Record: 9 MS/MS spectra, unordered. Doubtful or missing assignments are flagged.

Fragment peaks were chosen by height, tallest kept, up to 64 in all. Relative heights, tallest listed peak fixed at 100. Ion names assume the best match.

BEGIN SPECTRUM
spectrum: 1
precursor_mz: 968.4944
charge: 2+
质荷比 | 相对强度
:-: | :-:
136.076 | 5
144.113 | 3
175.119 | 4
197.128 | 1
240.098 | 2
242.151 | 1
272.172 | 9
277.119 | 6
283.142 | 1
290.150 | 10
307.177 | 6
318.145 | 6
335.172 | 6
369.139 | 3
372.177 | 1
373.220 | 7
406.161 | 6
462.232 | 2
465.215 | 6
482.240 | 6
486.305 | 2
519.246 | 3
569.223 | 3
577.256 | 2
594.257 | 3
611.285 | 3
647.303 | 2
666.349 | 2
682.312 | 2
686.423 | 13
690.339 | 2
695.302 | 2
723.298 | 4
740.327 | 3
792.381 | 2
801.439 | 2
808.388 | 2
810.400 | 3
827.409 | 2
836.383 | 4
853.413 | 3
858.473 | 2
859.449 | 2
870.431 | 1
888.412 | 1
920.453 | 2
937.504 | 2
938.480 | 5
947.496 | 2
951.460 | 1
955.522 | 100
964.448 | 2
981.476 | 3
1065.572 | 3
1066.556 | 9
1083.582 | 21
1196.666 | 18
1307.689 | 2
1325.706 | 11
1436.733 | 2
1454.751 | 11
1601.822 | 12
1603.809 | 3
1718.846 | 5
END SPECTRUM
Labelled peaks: 136.076 immonium Y; 144.113 a1; 175.119 y1; 242.151 int. LQ; 272.172 y2; 277.119 int. FE; 283.142 int. QPG; 307.177 a2; 318.145 b2-NH3; 335.172 b2; 372.177 int. EEL; 373.220 y3; 406.161 int. FEE; 465.215 b3-NH3; 482.240 b3; 486.305 y4; 519.246 int. FEEL; 569.223 int. YFEE; 594.257 b4-NH3; 611.285 b4; 686.423 y6; 723.298 b5-NH3; 740.327 b5; 836.383 b6-NH3; 853.413 b6; 858.473 y8; 937.504 y9-H2O; 955.522 y9; 964.448 b7-NH3; 981.476 b7; 1065.572 y10-H2O; 1066.556 y10-NH3; 1083.582 y10; 1196.666 y11; 1307.689 y12-H2O; 1325.706 y12; 1436.733 y13-H2O; 1454.751 y13; 1601.822 y14
Hits:
1. K[+43.0058]YFEELQPGDSLLTPR - 70%
2. [+43.0058]-KYFEELQPGDSLLTPR - 20%

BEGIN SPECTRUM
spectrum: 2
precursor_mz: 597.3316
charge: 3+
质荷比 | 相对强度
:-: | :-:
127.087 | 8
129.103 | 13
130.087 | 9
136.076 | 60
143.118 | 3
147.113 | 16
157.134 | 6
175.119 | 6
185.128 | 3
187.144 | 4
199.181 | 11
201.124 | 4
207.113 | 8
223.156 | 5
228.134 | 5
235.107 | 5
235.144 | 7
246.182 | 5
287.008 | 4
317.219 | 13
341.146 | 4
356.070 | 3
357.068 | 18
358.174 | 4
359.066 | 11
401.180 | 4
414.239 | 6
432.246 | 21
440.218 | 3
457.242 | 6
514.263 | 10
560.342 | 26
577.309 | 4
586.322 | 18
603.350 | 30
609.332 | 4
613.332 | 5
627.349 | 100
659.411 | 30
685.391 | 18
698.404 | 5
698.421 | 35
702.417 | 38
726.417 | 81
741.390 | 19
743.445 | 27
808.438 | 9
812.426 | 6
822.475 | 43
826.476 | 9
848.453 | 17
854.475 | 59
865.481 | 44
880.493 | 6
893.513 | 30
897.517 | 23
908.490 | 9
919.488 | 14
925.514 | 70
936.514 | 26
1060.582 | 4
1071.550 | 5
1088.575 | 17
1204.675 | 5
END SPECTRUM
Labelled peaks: 129.103 y1-H2O; 130.087 y1-NH3; 136.076 immonium Y; 147.113 y1; 199.181 a2; 207.113 int. AY-CO; 228.134 int. VQ; 235.107 int. AY; 246.182 y2; 317.219 y3; 358.174 int. K[+43.0058]DA; 401.180 int. RED; 414.239 y4-H2O; 432.246 y4; 457.242 int. VK[+43.0058]DA; 514.263 int. LRED; 586.322 y5-NH3; 603.350 y5; 609.332 b5-H2O; 627.349 b5; 685.391 y6-NH3; 698.421 a6; 702.417 y6; 726.417 b6; 826.476 a7; 848.453 y7-NH3; 854.475 b7; 865.481 y7; 897.517 a8; 908.490 b8-NH3; 919.488 y8-NH3; 925.514 b8; 936.514 y8; 1060.582 a9; 1071.550 b9-NH3; 1088.575 b9
Hits:
1. ILREDVQAYVK[+43.0058]DAVK - 90%
PTMs: carbamylation on K11
Molecular formula: C79H132N22O25
Error: -0.2 ppm
Matched intensity: 73%
Order taken from the database: I1-D5

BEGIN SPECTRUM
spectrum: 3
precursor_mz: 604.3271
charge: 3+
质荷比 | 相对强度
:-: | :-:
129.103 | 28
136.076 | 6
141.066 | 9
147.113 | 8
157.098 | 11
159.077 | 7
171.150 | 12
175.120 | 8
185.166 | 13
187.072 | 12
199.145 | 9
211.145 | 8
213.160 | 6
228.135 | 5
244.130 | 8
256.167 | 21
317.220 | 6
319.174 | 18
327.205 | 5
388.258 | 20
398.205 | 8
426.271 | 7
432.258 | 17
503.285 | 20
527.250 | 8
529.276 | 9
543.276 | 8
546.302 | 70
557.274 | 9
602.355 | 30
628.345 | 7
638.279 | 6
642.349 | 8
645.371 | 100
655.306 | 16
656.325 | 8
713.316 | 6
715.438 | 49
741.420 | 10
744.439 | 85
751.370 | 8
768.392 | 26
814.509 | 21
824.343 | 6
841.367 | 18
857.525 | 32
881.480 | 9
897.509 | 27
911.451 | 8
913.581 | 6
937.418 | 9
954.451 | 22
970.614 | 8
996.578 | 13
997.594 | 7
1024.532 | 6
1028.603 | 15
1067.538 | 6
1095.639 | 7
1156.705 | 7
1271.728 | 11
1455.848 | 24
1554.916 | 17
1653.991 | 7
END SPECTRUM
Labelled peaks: 159.077 a2; 171.150 int. VV-CO; 175.120 y1; 185.166 int. LV-CO; 187.072 b2; 199.145 int. VV; 213.160 int. LV; 228.135 int. NL; 319.174 y3; 327.205 int. VNL; 398.205 int. PEK[+43.0058]; 426.271 int. LVVN; 432.258 y4; 527.250 int. PEK[+43.0058]E; 529.276 y5-NH3; 546.302 y5; 628.345 y6-NH3; 645.371 y6; 655.306 int. PEK[+43.0058]EQ; 713.316 b6; 744.439 y7; 768.392 int. PEK[+43.0058]EQL; 824.343 b7-NH3; 841.367 b7; 857.525 y8; 954.451 b8; 970.614 y9; 1067.538 b9
Hits:
1. ADPEK[+43.0058]EQLLVVNLSGR - 80%

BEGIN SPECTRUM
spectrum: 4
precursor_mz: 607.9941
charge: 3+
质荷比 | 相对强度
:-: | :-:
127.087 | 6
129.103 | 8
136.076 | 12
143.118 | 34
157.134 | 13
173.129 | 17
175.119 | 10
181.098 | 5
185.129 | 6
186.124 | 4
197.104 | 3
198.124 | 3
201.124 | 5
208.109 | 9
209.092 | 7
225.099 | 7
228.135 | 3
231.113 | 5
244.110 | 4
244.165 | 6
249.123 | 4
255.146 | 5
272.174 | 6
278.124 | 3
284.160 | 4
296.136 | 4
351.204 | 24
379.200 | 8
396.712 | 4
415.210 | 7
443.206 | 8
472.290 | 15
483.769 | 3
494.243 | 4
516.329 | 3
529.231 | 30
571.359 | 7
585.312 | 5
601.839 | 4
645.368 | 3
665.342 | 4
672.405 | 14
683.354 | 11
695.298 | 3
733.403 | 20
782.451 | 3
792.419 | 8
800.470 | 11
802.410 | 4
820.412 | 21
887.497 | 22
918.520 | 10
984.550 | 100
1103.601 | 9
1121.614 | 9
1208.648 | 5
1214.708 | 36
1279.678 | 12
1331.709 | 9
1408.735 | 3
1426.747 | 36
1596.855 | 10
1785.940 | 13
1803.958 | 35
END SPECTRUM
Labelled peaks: 173.129 int. TV-CO; 175.119 y1; 197.104 int. SH-CO; 198.124 a2; 201.124 int. TV; 208.109 b2-H2O; 209.092 b2-NH3; 225.099 int. SH; 228.135 y4-NH3^2; 255.146 a3; 272.174 y2; 278.124 int. ASH-H2O; 296.136 int. ASH; 379.200 b4-NH3; 443.206 int. FASH; 472.290 y4; 483.769 y9-H2O^2; 571.359 y5; 672.405 y6; 683.354 b7-H2O; 782.451 y7-H2O; 800.470 y7; 820.412 b8-H2O; 887.497 y8; 984.550 y9; 1103.601 y10-H2O; 1121.614 y10; 1208.648 y11; 1279.678 y12; 1408.735 y13-H2O; 1426.747 y13; 1596.855 y15
Hits:
1. QPGLFASHPSQTVSLPR - 50%
2. QPGIFASHPSQTVSLPR - 50%

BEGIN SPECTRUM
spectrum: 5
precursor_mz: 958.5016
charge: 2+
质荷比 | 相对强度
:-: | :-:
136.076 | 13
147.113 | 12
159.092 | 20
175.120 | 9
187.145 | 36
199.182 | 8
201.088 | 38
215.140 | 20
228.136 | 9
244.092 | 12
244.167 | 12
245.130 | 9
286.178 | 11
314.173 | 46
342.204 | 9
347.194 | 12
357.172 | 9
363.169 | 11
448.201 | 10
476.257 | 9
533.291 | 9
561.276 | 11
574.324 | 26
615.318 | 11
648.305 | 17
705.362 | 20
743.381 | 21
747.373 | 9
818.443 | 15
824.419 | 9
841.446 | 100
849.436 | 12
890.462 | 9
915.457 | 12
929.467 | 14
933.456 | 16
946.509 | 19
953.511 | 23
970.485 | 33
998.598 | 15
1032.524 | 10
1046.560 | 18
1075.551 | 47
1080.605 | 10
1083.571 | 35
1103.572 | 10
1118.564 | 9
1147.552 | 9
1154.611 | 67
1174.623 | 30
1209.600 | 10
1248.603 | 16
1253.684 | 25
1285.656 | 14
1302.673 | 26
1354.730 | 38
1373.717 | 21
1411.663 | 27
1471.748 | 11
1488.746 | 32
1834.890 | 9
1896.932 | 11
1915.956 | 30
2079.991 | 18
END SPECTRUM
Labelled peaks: 159.092 immonium W; 175.120 y1; 448.201 b4; 824.419 y7-NH3; 841.446 y7; 970.485 y8; 1083.571 y9; 1154.611 y10; 1253.684 y11; 1354.730 y12
Hits:
1. FGWGLTVAIEPPELETR at M+1 - 99%
PTMs: none
Molecular formula: C89H135N21O26
Matched intensity: 28%
Order taken from the database: F1-G4, P11-T16
Looks chimeric with: AELIDAQVEQLMNLAEK, charge 2, m/z 958.00; its peaks: 147.113 y1; 201.088 b2; 314.173 b3; 347.194 y3; 574.324 y5; 705.362 y6; 818.443 y7; 946.509 y8; 1075.551 y9; 1174.623 y10; 1302.673 y11; 1373.717 y12; 1488.746 y13

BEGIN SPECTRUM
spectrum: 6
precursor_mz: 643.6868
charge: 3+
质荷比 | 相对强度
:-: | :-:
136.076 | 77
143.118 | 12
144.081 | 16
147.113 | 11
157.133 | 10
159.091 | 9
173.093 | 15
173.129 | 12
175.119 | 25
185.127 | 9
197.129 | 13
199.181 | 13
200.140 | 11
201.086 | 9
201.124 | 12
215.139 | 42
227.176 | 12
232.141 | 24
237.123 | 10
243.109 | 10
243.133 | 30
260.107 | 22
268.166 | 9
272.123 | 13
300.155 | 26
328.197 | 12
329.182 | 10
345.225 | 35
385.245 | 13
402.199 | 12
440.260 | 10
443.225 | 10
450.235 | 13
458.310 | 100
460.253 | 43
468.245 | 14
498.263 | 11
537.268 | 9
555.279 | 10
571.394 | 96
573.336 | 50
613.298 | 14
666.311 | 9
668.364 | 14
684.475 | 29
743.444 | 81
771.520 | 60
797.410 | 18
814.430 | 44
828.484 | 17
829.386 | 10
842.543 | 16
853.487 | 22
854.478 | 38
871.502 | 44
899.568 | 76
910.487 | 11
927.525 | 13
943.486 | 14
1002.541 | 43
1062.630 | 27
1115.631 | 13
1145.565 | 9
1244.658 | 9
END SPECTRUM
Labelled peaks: 147.113 y1; 200.140 y2-H2O; 201.124 y2-NH3; 215.139 a2; 243.133 b2; 300.155 b3; 328.197 y3-H2O; 329.182 y3-NH3; 402.199 int. TK[+43.0058]E; 443.225 y4-NH3; 460.253 y4; 573.336 y5; 668.364 b6-NH3; 743.444 y7; 797.410 b7-NH3; 814.430 b7; 854.478 y8-NH3; 871.502 y8; 910.487 b8-NH3; 927.525 b8; 1002.541 y9; 1115.631 y10; 1244.658 y11
Hits:
1. IEGITK[+43.0058]EIMQVALNQAK - 90%
PTMs: carbamylation on K6
Molecular formula: C83H145N23O27S
Error: -0.8 ppm
Matched intensity: 39%
Order taken from the database: I1-E2, I4-K6, V11-A12, N14-A16

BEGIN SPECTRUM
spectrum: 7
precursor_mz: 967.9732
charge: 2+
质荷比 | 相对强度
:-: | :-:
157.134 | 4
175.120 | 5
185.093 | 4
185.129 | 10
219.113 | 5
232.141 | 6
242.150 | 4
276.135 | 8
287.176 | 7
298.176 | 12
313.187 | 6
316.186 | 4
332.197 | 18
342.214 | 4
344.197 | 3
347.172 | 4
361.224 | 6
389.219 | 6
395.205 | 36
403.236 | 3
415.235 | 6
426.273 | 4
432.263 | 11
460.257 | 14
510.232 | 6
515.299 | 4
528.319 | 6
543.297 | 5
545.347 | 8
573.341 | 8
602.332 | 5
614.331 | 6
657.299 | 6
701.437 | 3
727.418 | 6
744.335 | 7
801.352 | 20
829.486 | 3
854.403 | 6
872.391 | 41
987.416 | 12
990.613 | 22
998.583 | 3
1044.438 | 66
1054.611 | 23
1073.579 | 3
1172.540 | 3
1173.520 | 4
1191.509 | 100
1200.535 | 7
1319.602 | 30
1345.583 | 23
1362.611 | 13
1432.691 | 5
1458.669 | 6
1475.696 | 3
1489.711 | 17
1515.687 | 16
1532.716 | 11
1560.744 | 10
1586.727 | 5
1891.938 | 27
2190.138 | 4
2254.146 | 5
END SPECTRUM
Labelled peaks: 157.134 a2; 175.120 y1; 185.129 b2; 219.113 int. AF; 232.141 y2; 242.150 int. AGL; 276.135 int. FAG; 332.197 b3; 342.214 int. GLK[+43.0058]; 347.172 int. AFAG; 389.219 int. FAGL; 395.205 y3; 403.236 b4; 432.263 a5; 460.257 b5; 510.232 y4; 545.347 a6; 573.341 b6; 657.299 y5; 727.418 b7-NH3; 744.335 y6; 801.352 y7; 872.391 y8; 987.416 y9; 1044.438 y10; 1191.509 y11; 1345.583 y12-NH3; 1362.611 y12; 1458.669 y13-NH3; 1475.696 y13; 1515.687 y14-NH3; 1532.716 y14; 1586.727 y15-NH3
Hits:
1. LAFAGLK[+43.0058]FGDAGSFDYGR - 90%
PTMs: carbamylation on K7
Molecular formula: C89H127N23O26
Error: -0.2 ppm
Matched intensity: 66%
Order taken from the database: L1-A2

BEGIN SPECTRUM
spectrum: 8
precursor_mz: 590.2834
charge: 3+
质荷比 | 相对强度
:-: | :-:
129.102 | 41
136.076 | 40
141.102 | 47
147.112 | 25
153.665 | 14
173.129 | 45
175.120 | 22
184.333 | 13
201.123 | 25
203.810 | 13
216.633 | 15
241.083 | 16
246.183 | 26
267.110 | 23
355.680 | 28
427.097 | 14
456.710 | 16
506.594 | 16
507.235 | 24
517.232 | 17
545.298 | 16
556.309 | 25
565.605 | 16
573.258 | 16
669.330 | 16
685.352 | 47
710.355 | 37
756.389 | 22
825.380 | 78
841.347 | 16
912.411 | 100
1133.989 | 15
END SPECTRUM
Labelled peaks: 129.102 y1-H2O; 136.076 immonium Y; 147.112 y1; 216.633 y3^2; 355.680 y5^2; 456.710 y7^2; 507.235 y8^2; 556.309 b4; 685.352 b5; 710.355 y5; 756.389 b6; 825.380 y6; 912.411 y7
Hits:
1. KQIE[+57.0215]EATSDYDREK - 35%
2. [+57.0215]-KQIEEATSDYDREK - 15%
3. KQIEE[+57.0215]ATSDYDREK - 10%
4. K[+57.0215]QIEEATSDYDREK - 5%

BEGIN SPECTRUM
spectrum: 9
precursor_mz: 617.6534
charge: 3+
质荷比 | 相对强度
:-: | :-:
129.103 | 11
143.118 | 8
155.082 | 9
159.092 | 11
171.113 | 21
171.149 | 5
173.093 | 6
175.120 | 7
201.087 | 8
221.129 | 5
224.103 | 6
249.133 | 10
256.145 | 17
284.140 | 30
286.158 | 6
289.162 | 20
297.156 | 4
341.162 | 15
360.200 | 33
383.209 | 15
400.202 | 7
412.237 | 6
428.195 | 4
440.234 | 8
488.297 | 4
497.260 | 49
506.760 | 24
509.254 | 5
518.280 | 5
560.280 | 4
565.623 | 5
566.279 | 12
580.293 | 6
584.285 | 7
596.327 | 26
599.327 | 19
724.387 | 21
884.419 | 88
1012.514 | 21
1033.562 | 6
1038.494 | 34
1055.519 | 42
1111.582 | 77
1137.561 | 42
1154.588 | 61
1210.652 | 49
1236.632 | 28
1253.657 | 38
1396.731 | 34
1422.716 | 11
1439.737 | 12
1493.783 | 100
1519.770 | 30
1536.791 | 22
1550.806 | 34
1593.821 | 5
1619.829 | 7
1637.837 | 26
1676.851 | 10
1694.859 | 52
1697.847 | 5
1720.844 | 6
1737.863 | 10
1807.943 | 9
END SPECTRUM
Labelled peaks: 143.118 a2; 155.082 int. GP; 159.092 immonium W; 171.113 b2; 175.120 y1; 249.133 y5^2; 256.145 int. PW-CO; 284.140 int. PW; 286.158 int. WV; 289.162 y3; 297.156 b4-H2O; 341.162 int. GPW; 360.200 y4; 383.209 int. PWV; 428.195 int. SGPW; 440.234 int. GPWV; 497.260 y5; 580.293 b6-H2O; 596.327 y6; 724.387 y7; 884.419 y8; 1038.494 y9-NH3; 1055.519 y9; 1137.561 y10-NH3; 1154.588 y10; 1236.632 y11-NH3; 1253.657 y11; 1422.716 y12-NH3; 1439.737 y12; 1519.770 y13-NH3; 1536.791 y13; 1593.821 y14; 1619.829 b15; 1676.851 b16; 1720.844 y16-NH3; 1737.863 y16
Hits:
1. IGSGPWVVK[+43.0058]C[+57.0215]QVHAGGR - 80%

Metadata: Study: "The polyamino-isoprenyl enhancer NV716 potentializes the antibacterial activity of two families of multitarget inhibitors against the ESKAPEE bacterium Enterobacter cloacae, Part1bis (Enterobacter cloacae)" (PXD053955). Species of origin: Enterobacter cloacae. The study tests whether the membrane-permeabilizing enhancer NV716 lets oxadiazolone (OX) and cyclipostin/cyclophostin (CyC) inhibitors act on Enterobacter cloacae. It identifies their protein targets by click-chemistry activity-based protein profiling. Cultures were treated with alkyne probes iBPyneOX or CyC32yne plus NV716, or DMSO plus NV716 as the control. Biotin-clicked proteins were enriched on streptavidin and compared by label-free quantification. Digest: trypsin. The mass spectrometer used for acquisition was Q Exactive Plus. Charge deconvolution was applied to those fragments whose charge was readable.